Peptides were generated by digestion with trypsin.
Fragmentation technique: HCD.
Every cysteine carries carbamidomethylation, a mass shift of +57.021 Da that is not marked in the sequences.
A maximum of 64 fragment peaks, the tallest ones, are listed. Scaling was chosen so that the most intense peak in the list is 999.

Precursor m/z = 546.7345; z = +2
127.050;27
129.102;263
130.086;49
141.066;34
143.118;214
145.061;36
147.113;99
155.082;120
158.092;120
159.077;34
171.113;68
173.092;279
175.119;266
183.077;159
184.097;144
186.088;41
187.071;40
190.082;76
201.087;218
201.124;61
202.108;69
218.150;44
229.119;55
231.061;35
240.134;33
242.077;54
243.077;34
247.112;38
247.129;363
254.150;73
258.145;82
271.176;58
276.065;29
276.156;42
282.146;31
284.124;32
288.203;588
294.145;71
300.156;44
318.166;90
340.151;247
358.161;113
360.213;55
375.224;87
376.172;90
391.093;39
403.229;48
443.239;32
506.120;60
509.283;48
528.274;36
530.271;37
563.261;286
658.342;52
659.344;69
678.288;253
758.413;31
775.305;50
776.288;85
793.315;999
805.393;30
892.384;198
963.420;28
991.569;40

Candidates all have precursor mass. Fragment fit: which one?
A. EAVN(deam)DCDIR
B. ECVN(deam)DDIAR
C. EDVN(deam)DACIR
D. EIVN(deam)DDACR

Chosen: A (EAVN(deam)DCDIR). The number of matched b and y ions is 10 for A, 2 for B, 3 for C and 2 for D.

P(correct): 99%
Fragment matches: y(1) +R (175.119), y(2) +I (288.203), y(3) +D (403.229), y(4) +C (563.261), y(5) +D (678.288), y(6) +N(deam) (793.315), y(7) +V (892.384), y(8) +A (963.420), b(2) +EA (201.087), b(3) +V (300.156), y(1)-NH3 (158.092), y(2)-NH3 (271.176), y(6)-H2O (775.305), y(6)-NH3 (776.288), b(2)-H2O (183.077), b(3)-H2O (282.146), a(2) (173.092), internal AV-CO (143.118), internal AV (171.113), internal DI-CO (201.124), internal DI (229.119), internal N(deam)D (231.061), internal DC (276.065), internal N(deam)DC (391.093), internal N(deam)DCD (506.120)